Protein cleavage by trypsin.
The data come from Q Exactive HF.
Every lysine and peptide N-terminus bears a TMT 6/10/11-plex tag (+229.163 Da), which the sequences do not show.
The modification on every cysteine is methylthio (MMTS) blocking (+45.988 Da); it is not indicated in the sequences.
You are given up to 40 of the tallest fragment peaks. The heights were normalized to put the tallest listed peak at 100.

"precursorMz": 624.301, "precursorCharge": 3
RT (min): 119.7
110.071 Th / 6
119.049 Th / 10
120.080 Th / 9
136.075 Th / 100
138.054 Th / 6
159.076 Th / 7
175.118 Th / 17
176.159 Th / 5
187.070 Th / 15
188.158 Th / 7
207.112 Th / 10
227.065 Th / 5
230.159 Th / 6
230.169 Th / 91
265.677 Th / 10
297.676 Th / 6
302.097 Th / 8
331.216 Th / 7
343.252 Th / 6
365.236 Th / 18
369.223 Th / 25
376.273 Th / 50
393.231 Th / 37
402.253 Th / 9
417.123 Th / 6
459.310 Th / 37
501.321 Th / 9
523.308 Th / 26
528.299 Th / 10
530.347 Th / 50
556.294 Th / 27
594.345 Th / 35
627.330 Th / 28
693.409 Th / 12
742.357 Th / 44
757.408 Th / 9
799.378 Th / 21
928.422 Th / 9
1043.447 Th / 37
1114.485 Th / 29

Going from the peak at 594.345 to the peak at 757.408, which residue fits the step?
A difference of 163.063 is observed; it matches tyrosine (Y), residue mass 163.063.

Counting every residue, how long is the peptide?
12 amino acid residues.

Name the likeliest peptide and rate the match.
YYADGEDAYAM[Oxidation]K
ID confidence: 0.99

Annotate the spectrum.
immonium Y 136.075, cleaved tag 230.169, y3-CH4SO 530.347, y1 376.273, b4 742.357, b7 1043.447, y2-CH4SO 459.310, b1 393.231, y3 594.345, b8 1114.485, b3 627.330, b2 556.294, y2 523.308, b5 799.378, a1 365.236, int. AD 187.070, y4-CH4SO 693.409, a2 528.299, y3-CH4SO++ 265.677, y4 757.408, b6 928.422, int. DGE 302.097, int. AD-CO 159.076, y3++ 297.676, int. DGED 417.123

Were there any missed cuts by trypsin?
No site was missed.

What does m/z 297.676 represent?
For m/z 297.676, the assignment is y3++: the last 3 residues (AMK), charge 2+.